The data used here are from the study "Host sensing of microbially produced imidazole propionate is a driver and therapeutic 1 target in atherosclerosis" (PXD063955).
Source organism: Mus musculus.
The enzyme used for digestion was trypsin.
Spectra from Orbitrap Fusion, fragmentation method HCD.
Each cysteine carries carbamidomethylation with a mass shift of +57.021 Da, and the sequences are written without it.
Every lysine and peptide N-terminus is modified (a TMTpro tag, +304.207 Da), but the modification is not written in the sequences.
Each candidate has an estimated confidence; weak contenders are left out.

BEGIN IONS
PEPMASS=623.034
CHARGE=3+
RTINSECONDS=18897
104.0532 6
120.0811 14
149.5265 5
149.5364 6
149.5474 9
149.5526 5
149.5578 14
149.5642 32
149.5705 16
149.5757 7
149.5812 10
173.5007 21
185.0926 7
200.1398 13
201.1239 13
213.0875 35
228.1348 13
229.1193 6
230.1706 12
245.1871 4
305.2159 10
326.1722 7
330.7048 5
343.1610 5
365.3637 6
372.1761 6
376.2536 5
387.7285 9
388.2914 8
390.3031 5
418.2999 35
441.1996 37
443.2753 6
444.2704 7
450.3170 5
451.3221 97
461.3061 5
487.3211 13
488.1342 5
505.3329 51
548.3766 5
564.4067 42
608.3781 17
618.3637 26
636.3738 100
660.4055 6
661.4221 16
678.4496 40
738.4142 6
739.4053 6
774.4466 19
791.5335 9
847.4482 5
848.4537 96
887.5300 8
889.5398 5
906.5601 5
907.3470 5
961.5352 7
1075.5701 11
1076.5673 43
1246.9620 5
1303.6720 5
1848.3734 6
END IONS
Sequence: unassigned
Neutral mass: 1866.080 Da